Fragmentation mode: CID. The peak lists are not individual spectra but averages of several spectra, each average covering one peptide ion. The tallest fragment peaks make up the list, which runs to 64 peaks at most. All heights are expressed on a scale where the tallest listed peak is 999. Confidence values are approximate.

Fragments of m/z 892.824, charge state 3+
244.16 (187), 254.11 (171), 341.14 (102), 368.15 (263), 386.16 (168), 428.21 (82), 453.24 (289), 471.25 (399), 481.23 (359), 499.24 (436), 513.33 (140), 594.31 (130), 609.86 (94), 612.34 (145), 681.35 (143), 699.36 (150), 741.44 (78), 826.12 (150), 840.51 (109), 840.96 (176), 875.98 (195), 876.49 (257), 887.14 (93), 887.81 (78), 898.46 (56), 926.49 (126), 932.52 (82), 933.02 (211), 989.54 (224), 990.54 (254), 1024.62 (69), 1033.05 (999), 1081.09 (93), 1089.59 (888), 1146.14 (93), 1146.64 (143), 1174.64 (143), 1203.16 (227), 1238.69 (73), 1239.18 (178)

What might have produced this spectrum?
EAAGGIISNLALSSSSHGALVEVGVIPK
Match probability: 99%

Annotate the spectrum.
y2 244.16
b3-H2O 254.11
b5-H2O 368.15
b5 386.16
a6 471.25
b6-H2O 481.23
b6 499.24
y5 513.33
b7-H2O 594.31
y12++ 609.86
b7 612.34
b8-H2O 681.35
b8 699.36
y7 741.44
y26+++ 826.12
y8 840.51
y18++ 875.98
y18++ iso1 876.49
precursor-NH3+++ 887.14
b10 926.49
y19++ 932.52
y20++ 989.54
y10 1024.62
y22-NH3++ 1081.09
y22++ 1089.59
y23++ 1146.14
y23++ iso1 1146.64
y24++ 1174.64
y25++ 1203.16
y26++ 1238.69
y26++ iso1 1239.18